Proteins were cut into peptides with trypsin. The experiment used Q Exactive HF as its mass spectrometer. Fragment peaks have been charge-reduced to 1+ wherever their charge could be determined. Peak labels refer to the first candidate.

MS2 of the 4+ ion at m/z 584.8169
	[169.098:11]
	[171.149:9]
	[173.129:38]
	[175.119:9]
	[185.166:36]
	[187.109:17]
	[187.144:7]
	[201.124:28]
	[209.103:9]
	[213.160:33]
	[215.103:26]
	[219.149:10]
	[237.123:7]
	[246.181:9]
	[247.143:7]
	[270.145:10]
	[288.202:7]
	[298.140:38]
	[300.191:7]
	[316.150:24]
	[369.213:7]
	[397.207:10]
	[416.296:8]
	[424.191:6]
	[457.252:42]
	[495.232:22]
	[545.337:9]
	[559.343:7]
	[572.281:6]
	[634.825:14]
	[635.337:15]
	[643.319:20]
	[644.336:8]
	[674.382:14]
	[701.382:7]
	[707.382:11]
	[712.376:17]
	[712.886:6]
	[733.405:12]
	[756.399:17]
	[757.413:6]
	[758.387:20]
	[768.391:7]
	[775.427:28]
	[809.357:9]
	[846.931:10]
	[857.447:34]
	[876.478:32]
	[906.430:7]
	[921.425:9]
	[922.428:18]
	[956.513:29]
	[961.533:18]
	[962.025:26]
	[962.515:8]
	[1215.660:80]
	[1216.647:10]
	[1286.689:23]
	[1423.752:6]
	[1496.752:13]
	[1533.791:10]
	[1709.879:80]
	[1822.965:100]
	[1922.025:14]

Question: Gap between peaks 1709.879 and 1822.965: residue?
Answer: With a residue mass of 113.084, leucine or isoleucine (L/I) matches the gap of 113.086.

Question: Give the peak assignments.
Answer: 169.098 (internal AP), 173.129 (internal TV-CO), 185.166 (internal VI-CO), 187.109 (a2+), 201.124 (internal TV), 209.103 (internal HA), 213.160 (internal VI), 215.103 (b2+), 298.140 (b3-H2O+), 300.191 (internal TVV), 316.150 (b3+), 397.207 (b4-H2O+), 416.296 (y3+), 424.191 (internal SAQH), 545.337 (y4+), 635.337 (y11-NH3++), 674.382 (y5+), 712.376 (y12++), 757.413 (y6-H2O+), 775.427 (y6+), 846.931 (y15-NH3++), 876.478 (y7+), 961.533 (y17++), 1215.660 (y10+), 1286.689 (y11+), 1423.752 (y12+), 1533.791 (y13-H2O+), 1709.879 (y15+), 1822.965 (y16+), 1922.025 (y17+)

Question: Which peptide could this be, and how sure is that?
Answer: VDTVVISAQHAPEITTEELRK, 99%